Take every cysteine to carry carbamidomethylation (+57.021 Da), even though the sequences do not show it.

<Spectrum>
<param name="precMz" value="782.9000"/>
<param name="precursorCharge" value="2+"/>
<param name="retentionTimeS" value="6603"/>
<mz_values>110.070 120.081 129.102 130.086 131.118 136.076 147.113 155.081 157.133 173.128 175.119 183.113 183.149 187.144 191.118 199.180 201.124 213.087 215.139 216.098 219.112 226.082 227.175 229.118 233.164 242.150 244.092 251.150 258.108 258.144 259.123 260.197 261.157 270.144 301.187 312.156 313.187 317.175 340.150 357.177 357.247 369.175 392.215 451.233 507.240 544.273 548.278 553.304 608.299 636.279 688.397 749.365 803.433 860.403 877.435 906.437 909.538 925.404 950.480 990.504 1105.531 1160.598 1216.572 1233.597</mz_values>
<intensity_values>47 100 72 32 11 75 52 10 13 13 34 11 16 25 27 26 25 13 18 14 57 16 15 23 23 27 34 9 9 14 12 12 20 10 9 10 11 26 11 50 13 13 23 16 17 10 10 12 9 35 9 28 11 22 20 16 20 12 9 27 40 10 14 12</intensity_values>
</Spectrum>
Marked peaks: y1 +K = 147.113 | y4 +SSA = 392.215 | y5 +D = 507.240 | y6 +E = 636.279 | y7 +I = 749.365 | y8 +Q = 877.435 | y9 +I = 990.504 | y10 +D = 1105.531 | y11 +Q = 1233.597 | b2 +FA = 219.112 | y1-H2O = 129.102 | y1-NH3 = 130.086 | y2-NH3 = 201.124 | y8-NH3 = 860.403 | y10-H2O++ = 544.273 | y11-NH3 = 1216.572 | y11-H2O++ = 608.299 | a2 = 191.118 | internal-AIQ = 313.187 | internal-IQD = 357.177 | immonium F = 120.081
Potential peptides:
- FAIQDIQIEDSSAK, 0.99
Intensity explained: 48% | Backbone bonds with an ion: 10 of 13 | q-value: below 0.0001 | Protein match: Putative alpha-actinin (G4VBW4) | Species: Schistosoma mansoni

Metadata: Sample source (organism): Schistosoma mansoni. Experimental condition: material: male head; time: adult, 45 days after mouse infection; sex: male. Digestion of the proteins employed trypsin.